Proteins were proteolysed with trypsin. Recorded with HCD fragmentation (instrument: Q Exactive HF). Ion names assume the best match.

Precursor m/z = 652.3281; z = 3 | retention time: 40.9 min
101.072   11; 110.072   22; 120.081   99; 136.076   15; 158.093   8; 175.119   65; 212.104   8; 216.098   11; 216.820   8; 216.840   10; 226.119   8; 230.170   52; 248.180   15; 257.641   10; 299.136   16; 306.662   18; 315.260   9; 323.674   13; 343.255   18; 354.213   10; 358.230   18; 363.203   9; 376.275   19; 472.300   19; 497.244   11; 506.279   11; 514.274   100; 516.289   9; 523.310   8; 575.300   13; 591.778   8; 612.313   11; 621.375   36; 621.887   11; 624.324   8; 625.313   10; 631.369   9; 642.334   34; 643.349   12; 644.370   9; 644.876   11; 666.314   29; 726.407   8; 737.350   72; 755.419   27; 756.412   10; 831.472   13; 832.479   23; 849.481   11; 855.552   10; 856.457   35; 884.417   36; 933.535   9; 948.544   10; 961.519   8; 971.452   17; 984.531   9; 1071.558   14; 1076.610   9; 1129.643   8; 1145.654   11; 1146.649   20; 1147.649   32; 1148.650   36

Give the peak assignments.
  175.119 y1
  514.274 y4
  257.641 y4^2+
  642.334 y5
  755.419 y6
  984.531 y8
  1071.558 y9
  506.279 b2
  666.314 b3
  737.350 b4
  884.417 b5
  971.452 b6
  158.093 y1-NH3
  497.244 y4-NH3
  625.313 y5-NH3
  216.098 int(SQ)
  226.119 int(QP)
  101.072 imm. Q
  120.081 imm. F
  230.170 intact tag

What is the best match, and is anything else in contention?
(tmt)-EFC(cam)AFSQTLQPQNR, probability 99%

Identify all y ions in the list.
y1, y4, y5, y6, y8 and y9.